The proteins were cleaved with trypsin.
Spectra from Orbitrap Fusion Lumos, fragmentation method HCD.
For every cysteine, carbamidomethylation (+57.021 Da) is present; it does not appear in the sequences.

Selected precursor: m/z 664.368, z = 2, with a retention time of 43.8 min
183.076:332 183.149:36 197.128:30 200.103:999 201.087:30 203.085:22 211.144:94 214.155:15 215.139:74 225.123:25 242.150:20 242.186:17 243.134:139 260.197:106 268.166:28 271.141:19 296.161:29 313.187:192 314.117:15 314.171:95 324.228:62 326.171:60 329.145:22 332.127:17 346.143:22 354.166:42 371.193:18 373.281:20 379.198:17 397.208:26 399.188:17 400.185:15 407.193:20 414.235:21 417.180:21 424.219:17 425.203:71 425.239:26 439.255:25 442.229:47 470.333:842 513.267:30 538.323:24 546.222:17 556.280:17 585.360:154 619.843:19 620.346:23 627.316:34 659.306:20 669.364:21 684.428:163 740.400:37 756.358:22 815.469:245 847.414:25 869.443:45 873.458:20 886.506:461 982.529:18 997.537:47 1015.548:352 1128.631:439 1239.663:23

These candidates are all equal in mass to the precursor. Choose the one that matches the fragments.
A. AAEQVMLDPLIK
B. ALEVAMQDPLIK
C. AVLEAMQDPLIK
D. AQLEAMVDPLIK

AQLEAMVDPLIK, choice D. Matching the b and y ions to the spectrum gives 5 for A, 5 for B, 4 for C and 13 for D.

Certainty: 0.99
Assigned peaks:
* 183.076 = b(2)-NH3
* 183.149 = int PL-CO
* 200.103 = b(2)
* 201.087 = int EA
* 203.085 = int AM
* 211.144 = int PL
* 214.155 = int QL-CO
* 215.139 = int LE-CO
* 225.123 = int LE-H2O
* 242.150 = int QL
* 242.186 = y(2)-H2O
* 243.134 = int LE
* 260.197 = y(2)
* 296.161 = b(3)-NH3
* 313.187 = b(3)
* 314.117 = int EAM-H2O
* 314.171 = int LEA
* 324.228 = int PLI
* 326.171 = int DPL
* 332.127 = int EAM
* 346.143 = int MVD
* 371.193 = int QLE
* 373.281 = y(3)
* 414.235 = a(4)
* 417.180 = int AMVD
* 424.219 = b(4)-H2O
* 425.203 = b(4)-NH3
* 425.239 = int VDPL
* 439.255 = int DPLI
* 442.229 = b(4)
* 470.333 = y(4)
* 513.267 = b(5)
* 585.360 = y(5)
* 619.843 = y(11)-H2O^2+
* 620.346 = y(11)-H2O^2+ 13C
* 684.428 = y(6)
* 815.469 = y(7)
* 886.506 = y(8)
* 997.537 = y(9)-H2O
* 1015.548 = y(9)
* 1128.631 = y(10)
* 1239.663 = y(11)-NH3